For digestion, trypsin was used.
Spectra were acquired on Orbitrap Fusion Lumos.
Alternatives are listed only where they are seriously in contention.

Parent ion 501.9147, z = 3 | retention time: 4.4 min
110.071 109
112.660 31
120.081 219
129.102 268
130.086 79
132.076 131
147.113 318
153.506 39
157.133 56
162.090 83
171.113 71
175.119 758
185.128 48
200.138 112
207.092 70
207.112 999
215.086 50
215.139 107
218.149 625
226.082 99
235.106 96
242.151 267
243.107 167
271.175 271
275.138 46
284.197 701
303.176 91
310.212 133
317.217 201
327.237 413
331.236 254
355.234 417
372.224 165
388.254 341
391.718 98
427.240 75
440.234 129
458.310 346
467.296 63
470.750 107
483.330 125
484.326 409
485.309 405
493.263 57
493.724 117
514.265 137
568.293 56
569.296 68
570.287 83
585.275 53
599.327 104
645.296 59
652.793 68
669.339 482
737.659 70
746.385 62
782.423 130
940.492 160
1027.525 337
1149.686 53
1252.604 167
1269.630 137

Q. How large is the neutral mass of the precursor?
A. Evaluating 3 × (m/z − 1.00728) gives 1502.722 Da.

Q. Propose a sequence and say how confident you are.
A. SFNQSSALTQHQR [firm]

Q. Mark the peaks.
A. 207.112 -> a2 | 175.119 -> y1 | 669.339 -> y5 | 1027.525 -> y9 | 120.081 -> imm F | 1252.604 -> y11-NH3 | 940.492 -> y8 | 514.265 -> y9^2+ | 1269.630 -> y11 | 782.423 -> y6 | 440.234 -> y3 | 110.071 -> imm H | 470.750 -> y8^2+ | 391.718 -> y6^2+ | 235.106 -> b2 | 303.176 -> y2 | 569.296 -> y10-H2O^2+ | 568.293 -> y4